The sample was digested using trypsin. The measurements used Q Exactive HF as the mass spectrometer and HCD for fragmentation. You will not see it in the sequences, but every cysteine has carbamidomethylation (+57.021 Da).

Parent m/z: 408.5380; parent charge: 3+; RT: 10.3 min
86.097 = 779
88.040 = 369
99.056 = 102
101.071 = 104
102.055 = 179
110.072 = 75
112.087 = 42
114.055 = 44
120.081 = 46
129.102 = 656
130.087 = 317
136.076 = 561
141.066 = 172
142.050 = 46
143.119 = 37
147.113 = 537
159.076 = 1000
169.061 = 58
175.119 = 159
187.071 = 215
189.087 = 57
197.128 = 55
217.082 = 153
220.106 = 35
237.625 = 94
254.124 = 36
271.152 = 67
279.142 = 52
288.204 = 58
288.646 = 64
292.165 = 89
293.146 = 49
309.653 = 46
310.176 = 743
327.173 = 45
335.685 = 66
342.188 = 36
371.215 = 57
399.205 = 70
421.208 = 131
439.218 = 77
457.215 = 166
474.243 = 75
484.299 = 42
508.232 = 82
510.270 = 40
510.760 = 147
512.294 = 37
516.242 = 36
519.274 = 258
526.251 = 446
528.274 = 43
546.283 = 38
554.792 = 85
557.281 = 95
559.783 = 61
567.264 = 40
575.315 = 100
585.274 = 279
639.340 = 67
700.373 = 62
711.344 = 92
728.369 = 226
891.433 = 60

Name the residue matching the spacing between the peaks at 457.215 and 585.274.
With a residue mass of 128.059, glutamine (Q) matches the gap of 128.059.

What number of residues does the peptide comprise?
The peptide is 10 residues long.

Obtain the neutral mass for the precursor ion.
The m/z less the proton mass (1.00728), all multiplied by 3, is 1222.592 Da.

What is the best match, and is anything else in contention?
DANRQISEYK, probability 99%

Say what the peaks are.
86.10 immonium L/I; 88.04 a1; 101.07 immonium Q; 102.06 immonium E; 112.09 immonium R-NH3; 129.10 y1-H2O; 130.09 y1-NH3; 136.08 immonium Y; 147.11 y1; 159.08 a2; 169.06 b2-H2O; 187.07 b2; 189.09 int SE-CO; 217.08 int SE; 220.11 b4-H2O²⁺; 271.15 int NR; 292.17 y2-H2O; 310.18 y2; 342.19 int ANR; 421.21 y3-H2O; 439.22 y3; 457.22 b4; 510.27 y8-H2O²⁺; 510.76 y8-NH3²⁺; 512.29 int NRQI; 519.27 y8²⁺; 526.25 y4; 546.28 y9-NH3²⁺; 554.79 y9²⁺; 557.28 a5; 567.26 b5-H2O; 585.27 b5; 639.34 y5

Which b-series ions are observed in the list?
b2, b4 and b5.

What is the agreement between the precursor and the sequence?
Since the calculated m/z is 408.5387, the error works out to -1.7 ppm.

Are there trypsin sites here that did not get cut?
After R4; 1 in total.